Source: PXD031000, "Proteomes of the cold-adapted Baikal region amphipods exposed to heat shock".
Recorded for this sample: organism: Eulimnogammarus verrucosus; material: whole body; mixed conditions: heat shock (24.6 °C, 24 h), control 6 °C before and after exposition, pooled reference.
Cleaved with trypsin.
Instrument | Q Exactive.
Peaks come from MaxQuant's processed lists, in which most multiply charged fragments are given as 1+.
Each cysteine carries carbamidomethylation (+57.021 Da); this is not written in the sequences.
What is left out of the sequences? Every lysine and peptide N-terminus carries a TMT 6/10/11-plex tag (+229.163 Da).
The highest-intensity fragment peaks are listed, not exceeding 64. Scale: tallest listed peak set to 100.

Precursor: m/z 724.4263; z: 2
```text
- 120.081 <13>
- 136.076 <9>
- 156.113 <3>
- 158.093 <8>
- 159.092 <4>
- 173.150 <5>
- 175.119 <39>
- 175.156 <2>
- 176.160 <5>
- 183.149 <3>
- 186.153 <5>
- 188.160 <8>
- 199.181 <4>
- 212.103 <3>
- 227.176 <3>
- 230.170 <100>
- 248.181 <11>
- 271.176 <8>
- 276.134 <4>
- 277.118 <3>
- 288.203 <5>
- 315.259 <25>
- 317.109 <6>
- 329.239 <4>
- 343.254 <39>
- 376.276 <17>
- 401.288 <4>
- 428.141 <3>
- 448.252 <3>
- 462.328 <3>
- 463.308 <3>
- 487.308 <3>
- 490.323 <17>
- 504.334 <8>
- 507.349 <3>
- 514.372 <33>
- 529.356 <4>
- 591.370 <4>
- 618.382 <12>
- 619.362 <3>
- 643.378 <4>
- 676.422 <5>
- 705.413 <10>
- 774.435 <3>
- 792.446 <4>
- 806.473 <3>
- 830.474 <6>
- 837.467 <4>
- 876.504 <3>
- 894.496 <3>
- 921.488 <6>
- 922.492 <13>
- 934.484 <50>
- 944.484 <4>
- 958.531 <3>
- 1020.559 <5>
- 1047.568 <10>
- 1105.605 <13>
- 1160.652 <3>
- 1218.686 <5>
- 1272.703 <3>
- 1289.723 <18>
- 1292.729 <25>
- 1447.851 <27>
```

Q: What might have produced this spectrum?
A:
1) LFQSNDIILR	near certain, 99%

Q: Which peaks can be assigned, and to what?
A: {"imm F": 120.081, "y1-17": 158.093, "y1": 175.119, "internal II-28": 199.181, "internal II": 227.176, "tag ion": 230.170, "y2-17": 271.176, "internal FQ": 276.134, "y2": 288.203, "a1": 315.259, "internal SND": 317.109, "b1": 343.254, "y3": 401.288, "a2": 462.328, "b2": 490.323, "y4": 514.372, "b3": 618.382, "b4": 705.413, "y7": 830.474, "b6": 934.484, "y8": 958.531, "b7": 1047.568, "y9": 1105.605, "b8": 1160.652, "precursor": 1447.851}

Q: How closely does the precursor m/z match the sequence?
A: The m/z should be 724.4272 in theory, so the error is -1.2 ppm.